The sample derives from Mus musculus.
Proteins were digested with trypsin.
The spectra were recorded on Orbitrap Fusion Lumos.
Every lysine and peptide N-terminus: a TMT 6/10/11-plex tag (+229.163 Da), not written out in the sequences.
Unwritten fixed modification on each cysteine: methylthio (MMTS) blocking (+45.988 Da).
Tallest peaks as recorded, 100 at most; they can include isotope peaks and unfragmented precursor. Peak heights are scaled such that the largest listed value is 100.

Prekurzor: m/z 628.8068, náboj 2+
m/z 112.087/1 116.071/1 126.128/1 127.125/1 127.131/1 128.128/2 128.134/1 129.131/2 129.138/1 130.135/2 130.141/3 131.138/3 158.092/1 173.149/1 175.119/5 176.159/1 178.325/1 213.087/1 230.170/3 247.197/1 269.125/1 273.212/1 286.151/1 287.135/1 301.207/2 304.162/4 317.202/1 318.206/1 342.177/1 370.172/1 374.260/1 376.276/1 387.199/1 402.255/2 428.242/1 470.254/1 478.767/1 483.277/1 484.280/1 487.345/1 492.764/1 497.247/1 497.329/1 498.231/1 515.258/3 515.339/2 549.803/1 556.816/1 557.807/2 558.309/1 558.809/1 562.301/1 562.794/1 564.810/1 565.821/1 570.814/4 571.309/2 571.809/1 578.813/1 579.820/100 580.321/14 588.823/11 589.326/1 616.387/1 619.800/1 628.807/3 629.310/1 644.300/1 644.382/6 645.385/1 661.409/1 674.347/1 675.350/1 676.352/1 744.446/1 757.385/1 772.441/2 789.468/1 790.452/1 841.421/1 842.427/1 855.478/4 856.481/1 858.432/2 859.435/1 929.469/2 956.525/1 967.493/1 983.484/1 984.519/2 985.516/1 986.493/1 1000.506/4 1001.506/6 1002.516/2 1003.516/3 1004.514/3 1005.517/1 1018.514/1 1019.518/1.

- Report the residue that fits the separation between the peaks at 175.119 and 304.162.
  Observed difference: 129.043. Matching residue: glutamate (E). Residue mass: 129.043.

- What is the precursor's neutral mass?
  Neutral mass: 1255.599 Da; formula: (m/z − 1.00728) × 2.

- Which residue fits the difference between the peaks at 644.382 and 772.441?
  The step is 128.059; glutamine (Q) has residue mass 128.059 and matches it.

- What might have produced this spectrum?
  ATLEQT(+79.97)ER (very high)

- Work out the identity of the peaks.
  579.820 is precursor-H3PO4 2+ | 580.321 is precursor-H3PO4 2+ M+1 | 644.382 is b4 | 175.119 is y1 | 855.478 is b6-H3PO4 | 304.162 is y2 | 131.138 is reporter | 230.170 is whole tag | 628.807 is precursor 2+ | 515.258 is y4-H3PO4 | 130.141 is reporter | 515.339 is b3 | 984.519 is b7-H3PO4 | 772.441 is b5 | 128.128 is reporter | 129.131 is reporter | 858.432 is y7-H3PO4 | 301.207 is b1 | 402.255 is b2 | 130.135 is reporter | 126.128 is reporter | 127.131 is reporter | 273.212 is a1 | 128.134 is reporter | 129.138 is reporter | 616.387 is a4 | 387.199 is y3-H3PO4 | 757.385 is y6-H3PO4 | 619.800 is precursor-H2O 2+ | 487.345 is a3 | 158.092 is y1-NH3 | 644.300 is y5-H3PO4 | 287.135 is y2-NH3 | 127.125 is reporter | 744.446 is a5 | 645.385 is b4 M+1 | 856.481 is b6-H3PO4 M+1 | 859.435 is y7-H3PO4 M+1 | 112.087 is immonium R-NH3 | 985.516 is b7-H3PO4 M+1 | 629.310 is precursor 2+ M+1 | 497.329 is b3-H2O | 286.151 is y2-H2O | 374.260 is a2

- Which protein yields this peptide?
  Myosin-2 (Myh2, G3UW82), residues 1697 to 1704 (not unique: other genes encoding it, 3).